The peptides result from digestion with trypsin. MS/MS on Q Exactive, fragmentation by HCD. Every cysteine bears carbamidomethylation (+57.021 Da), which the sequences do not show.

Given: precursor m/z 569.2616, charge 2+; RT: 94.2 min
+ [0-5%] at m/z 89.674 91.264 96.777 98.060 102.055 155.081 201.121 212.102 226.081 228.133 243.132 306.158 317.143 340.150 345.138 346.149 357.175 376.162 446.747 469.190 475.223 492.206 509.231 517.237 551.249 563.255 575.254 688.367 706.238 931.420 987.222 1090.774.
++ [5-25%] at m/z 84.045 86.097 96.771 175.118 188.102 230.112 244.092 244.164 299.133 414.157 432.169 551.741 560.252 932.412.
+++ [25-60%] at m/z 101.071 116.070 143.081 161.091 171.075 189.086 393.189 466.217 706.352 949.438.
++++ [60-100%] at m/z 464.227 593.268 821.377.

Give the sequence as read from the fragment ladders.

The precursor sits at m/z 569.2616 with charge 2+, so the neutral mass is 1136.509 Da.

y ladder from the C-terminus, baseline water + proton = 19.018:
y1 175.118: +156.100 = R
y2 306.158: +131.040 = M
y3 393.189: +87.031 = S
y4 464.227: +71.038 = A
y5 593.268: +129.041 = E
y6 706.352: +113.084 = L/I
y7 821.377: +115.025 = D
y8 949.438: +128.061 = Q
Last y -> MH+ (whole peptide): 188.08 = a gap that fits G + M, or S + T (order open)

Reading from the N-terminal end, the b series starts at a proton (1.007):
b2 189.086: +188.079 = a gap that fits G + M, or S + T (order open)
b3 317.143: +128.057 = Q
b4 432.169: +115.026 = D

That gives (188.079 Da)QDLEASMR; these steps do not settle the rest. Any L could be I.

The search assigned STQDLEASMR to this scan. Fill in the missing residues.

188.079: ST, 188.080 by calculation
Whole peptide: calculated 1136.513 Da, measured 1136.509.

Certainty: confident, 99%
Marked peaks: y1+ (175.118); y2+ (306.158); y3+ (393.189); y4+ (464.227); y5+ (593.268); y6+ (706.352); y7+ (821.377); y8+ (949.438); y8++ (475.223); b2+ (189.086); b3+ (317.143); b4+ (432.169); y3-NH3+ (376.162); y5-H2O+ (575.254); y8-H2O+ (931.420); y8-NH3+ (932.412); y8-H2O++ (466.217); y9-NH3++ (517.237); b2-H2O+ (171.075); b3-H2O+ (299.133); b4-H2O+ (414.157); a2+ (161.091); parent-H2O++ (560.252); int TQ-H2O (212.102); int TQ (230.112); int LE (243.132); int QD (244.092); int TQD (345.138); int QDL (357.175); Imm-E-H2O (84.045); Imm-L/I (86.097); Imm-Q (101.071); Imm-E (102.055)